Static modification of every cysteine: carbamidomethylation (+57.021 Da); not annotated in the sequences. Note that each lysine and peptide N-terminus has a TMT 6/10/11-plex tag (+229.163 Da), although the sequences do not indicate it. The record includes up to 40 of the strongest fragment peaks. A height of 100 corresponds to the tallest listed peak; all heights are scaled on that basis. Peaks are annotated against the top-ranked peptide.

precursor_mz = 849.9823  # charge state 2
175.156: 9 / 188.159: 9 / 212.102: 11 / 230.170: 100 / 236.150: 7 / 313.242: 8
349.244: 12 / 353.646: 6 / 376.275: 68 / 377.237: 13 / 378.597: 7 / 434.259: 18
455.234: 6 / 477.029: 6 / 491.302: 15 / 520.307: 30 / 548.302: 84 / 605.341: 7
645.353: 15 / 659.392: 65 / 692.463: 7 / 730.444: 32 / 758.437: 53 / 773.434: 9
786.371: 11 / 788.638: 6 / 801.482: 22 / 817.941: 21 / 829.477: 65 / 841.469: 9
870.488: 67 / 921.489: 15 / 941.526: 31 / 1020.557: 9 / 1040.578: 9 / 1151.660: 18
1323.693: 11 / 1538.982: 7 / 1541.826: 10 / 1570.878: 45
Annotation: int. NP = 212.102; whole tag = 230.170; a1 = 349.244; y1 = 376.275; b1 = 377.237; b2 = 434.259; y2 = 491.302; a3 = 520.307; b3 = 548.302; b4 = 645.353; y4 = 659.392; a5 = 730.444; b5 = 758.437; y5 = 773.434; a6 = 801.482; b6 = 829.477; precursor-17^2+ = 841.469; y6 = 870.488; y7 = 941.526; b8 = 1040.578; y9 = 1151.660; b11 = 1323.693
Interpretation: FGNPLAPNPADK, 0.99
Formula: C72[13C]8H125N17[15N]2O21
Share of listed intensity explained: 80%
Source protein: Laminin subunit gamma-1 (Lamc1, P02468)
Measured neutral mass: 1697.950 Da

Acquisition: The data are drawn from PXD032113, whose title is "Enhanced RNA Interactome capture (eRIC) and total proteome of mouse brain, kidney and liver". Taxon: Mus musculus. Recorded for this sample: strain: C57BL/6J; genotype: wild type. Proteins were digested with trypsin. The instrument was Orbitrap Fusion Lumos.